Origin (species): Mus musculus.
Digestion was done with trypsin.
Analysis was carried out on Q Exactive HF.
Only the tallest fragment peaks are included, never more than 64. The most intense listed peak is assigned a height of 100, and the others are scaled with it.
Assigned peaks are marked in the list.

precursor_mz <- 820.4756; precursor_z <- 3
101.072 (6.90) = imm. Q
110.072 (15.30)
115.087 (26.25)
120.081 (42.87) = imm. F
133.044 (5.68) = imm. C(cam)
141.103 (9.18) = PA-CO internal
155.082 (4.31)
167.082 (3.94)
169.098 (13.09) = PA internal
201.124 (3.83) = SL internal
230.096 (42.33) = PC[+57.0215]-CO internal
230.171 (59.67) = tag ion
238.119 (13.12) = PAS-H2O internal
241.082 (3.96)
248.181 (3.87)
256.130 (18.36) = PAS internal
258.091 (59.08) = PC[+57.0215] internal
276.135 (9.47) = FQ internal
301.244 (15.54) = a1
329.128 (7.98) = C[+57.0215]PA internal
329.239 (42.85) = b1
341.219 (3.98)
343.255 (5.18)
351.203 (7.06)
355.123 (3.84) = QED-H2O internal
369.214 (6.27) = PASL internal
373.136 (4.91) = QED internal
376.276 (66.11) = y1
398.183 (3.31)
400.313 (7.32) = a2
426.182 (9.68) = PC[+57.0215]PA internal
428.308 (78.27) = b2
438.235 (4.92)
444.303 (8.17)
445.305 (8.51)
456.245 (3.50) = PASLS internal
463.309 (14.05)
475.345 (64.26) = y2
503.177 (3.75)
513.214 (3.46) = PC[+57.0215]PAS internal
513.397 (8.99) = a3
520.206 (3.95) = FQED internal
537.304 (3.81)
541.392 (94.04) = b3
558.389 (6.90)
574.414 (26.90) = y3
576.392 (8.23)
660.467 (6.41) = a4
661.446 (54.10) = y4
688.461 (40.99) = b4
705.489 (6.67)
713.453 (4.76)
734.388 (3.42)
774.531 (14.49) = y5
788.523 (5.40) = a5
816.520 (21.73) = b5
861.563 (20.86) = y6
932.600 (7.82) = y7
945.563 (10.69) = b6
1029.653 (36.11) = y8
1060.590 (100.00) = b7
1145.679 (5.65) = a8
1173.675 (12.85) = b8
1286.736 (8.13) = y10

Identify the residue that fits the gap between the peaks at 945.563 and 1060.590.
The two peaks differ by 115.027; this matches aspartate (D), residue mass 115.027.

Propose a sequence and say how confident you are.
1) [+229.1629]-VVIFQEDIPC[+57.0215]PASLSVVK[+229.1629] (prob. 0.99)

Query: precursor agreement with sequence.
Against the calculated m/z of 820.4710, the error is +5.6 ppm.